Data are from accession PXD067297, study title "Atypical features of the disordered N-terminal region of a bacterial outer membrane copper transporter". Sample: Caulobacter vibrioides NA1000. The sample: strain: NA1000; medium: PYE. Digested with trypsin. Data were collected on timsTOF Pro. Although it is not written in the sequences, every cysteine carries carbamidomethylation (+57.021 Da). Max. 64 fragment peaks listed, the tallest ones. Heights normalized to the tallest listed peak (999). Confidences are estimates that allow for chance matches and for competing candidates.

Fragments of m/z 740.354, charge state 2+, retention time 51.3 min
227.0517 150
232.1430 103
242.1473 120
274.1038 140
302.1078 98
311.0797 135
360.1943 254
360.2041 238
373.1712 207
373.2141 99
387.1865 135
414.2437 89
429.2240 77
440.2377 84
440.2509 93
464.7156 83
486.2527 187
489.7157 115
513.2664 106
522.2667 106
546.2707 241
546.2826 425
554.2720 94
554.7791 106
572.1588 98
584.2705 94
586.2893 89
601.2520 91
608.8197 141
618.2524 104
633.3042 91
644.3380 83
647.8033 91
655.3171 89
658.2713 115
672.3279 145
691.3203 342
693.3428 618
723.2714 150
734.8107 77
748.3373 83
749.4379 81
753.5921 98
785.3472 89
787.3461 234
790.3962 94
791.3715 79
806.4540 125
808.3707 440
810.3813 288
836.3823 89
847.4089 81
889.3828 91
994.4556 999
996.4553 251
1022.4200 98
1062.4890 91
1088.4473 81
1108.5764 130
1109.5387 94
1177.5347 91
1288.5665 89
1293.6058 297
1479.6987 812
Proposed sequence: VSGELWDFWGAGR
Conf.: 0.99
Mods: none; Explained intensity: 48%; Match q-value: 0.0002; Protein: TonB-dependent outer membrane receptor ChvT (chvT, A0A0H3CCA6); Taxon: Caulobacter vibrioides; Neutral mass: 1478.693 Da; Termini: one end was not made by the enzyme; Residues the ladder does not order: V1-S2, G3-E4, G12-R13
Identified fragments: 232.14: y2 +GR, 360.19: y4 +GA, 546.28: y5 +W, 693.34: y6 +F, 808.37: y7 +D, 994.46: y8 +W, 554.27: y9(2+) +L, 1293.61: y11 +GE, 373.17: b4, 486.25: b5 +L, 672.33: b6 +W, 1177.53: b10, 644.34: a6, 1479.70: p, 274.10: int SGE, 387.19: int SGEL, 554.78: y9(2+)+i